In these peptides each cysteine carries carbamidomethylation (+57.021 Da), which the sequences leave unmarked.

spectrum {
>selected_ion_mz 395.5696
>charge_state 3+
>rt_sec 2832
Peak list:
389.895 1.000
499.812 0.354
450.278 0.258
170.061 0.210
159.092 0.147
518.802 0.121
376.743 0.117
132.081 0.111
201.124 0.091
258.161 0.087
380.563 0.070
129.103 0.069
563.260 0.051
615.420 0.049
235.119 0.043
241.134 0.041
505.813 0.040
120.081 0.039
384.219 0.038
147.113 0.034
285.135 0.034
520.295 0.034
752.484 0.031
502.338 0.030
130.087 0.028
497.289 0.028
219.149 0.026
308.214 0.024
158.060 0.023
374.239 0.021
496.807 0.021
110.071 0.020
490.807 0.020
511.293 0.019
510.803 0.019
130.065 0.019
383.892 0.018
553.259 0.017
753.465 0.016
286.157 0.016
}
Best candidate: WVFHLKNLK
Certainty: very high
Runners-up: -
Theoretical neutral mass: 1183.6866 Da
Precursor error: +0.3 ppm
Explained intensity: 69%
Protein: Volume-regulated anion channel subunit LRRC8B (LRRC8B, Q6P9F7)
Residues: 505-513
Ion assignments: 110.071 H immonium | 120.081 F immonium | 129.103 y1-H2O+ | 130.087 y1-NH3+ | 147.113 y1+ | 159.092 W immonium | 258.161 a2+ | 285.135 internal FH | 286.157 b2+ | 308.214 y5++ | 374.239 y3+ | 376.743 y6++ | 389.895 prec-NH3+++ | 450.278 y7++ | 497.289 internal VFHL | 499.812 y8++ | 502.338 y4+ | 615.420 y5+ | 752.484 y6+

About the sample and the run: The sample was taken from Homo sapiens. Proteolytic enzyme: trypsin. Precursors were fragmented using HCD.